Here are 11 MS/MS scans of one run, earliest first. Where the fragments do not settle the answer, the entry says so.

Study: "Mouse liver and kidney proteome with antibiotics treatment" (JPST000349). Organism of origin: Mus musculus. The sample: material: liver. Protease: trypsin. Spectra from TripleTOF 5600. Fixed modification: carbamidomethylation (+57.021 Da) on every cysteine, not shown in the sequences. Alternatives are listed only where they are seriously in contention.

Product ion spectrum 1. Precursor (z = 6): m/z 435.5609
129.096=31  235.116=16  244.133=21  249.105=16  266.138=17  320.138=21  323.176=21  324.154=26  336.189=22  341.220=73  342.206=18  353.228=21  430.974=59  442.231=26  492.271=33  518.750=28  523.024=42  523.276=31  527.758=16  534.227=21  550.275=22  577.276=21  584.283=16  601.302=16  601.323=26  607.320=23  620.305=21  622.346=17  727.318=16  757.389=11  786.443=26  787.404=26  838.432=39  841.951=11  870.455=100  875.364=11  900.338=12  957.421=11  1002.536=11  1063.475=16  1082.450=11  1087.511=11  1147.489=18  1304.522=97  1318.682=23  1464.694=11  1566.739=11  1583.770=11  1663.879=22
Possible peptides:
- EHGPVGLVHVGAHTNTTDKPREEK [0.60]
What each peak is: 442.231 is y7-H2O^2+; 786.443 is y6; 1318.682 is y11; 577.276 is b6; 1566.739 is y14-NH3; 1583.770 is y14; 1002.536 is y8

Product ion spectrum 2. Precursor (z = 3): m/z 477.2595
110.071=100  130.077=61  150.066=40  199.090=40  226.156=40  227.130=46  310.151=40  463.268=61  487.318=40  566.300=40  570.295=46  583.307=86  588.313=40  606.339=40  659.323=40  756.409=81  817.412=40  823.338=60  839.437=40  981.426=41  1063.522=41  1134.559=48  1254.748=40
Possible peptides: unknown

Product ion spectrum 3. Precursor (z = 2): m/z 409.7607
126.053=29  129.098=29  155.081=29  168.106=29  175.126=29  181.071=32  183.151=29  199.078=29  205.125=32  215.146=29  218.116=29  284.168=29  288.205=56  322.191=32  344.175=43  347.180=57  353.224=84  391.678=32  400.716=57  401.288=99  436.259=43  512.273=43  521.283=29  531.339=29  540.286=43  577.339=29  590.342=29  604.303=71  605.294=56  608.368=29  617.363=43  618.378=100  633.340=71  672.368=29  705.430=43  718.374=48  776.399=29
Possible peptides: no reliable match

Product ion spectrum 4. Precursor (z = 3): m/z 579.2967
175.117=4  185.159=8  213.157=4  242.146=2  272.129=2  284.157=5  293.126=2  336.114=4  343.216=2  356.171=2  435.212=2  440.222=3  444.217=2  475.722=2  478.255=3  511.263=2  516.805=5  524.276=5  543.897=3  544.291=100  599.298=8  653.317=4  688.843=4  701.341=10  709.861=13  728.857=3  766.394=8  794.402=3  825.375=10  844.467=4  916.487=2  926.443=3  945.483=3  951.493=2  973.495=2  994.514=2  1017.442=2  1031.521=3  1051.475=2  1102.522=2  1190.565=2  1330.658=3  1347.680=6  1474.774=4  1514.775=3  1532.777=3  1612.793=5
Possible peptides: no reliable match

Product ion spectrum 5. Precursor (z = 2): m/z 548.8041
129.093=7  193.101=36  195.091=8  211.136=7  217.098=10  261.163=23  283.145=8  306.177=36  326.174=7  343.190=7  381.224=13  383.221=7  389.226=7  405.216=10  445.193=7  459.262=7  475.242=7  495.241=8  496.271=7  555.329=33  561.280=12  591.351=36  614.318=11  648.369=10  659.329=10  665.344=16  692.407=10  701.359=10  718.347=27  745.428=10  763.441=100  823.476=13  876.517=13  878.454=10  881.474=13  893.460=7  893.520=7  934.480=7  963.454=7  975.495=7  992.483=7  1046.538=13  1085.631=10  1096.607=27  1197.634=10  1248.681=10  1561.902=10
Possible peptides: no reliable match

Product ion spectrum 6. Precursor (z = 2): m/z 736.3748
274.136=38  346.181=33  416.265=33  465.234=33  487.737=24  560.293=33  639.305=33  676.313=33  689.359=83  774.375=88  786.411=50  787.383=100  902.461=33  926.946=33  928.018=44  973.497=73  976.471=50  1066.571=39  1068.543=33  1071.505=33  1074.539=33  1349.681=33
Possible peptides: unknown

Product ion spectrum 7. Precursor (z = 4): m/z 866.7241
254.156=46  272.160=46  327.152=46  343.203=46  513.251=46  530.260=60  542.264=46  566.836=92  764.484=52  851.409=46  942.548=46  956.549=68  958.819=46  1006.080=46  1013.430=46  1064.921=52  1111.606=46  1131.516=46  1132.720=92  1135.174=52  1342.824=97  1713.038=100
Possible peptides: unassigned

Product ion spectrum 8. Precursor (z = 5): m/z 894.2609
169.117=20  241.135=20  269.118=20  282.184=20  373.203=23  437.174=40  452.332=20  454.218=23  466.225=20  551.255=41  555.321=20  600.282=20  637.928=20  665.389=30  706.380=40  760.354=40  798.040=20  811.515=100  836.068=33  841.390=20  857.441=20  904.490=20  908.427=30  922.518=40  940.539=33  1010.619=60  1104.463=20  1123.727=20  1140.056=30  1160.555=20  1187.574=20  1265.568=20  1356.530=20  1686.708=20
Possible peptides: not identified

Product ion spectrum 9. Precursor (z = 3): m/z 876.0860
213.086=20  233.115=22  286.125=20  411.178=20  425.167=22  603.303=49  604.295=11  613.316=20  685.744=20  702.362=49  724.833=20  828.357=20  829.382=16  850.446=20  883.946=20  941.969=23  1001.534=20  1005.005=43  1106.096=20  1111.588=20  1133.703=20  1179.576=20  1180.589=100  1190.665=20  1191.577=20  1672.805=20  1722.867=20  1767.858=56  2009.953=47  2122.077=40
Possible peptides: no peptide assigned

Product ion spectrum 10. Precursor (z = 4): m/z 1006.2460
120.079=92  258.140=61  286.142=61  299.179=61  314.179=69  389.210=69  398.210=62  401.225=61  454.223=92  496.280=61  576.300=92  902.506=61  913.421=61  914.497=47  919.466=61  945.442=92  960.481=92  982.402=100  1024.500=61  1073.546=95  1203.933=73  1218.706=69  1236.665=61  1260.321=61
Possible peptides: no peptide assigned

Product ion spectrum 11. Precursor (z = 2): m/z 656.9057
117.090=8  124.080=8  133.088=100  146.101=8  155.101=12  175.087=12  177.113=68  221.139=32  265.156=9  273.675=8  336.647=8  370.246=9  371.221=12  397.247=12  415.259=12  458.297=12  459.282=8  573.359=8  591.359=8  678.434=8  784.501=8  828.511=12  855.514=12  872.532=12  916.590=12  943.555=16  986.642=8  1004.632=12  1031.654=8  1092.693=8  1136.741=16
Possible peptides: unknown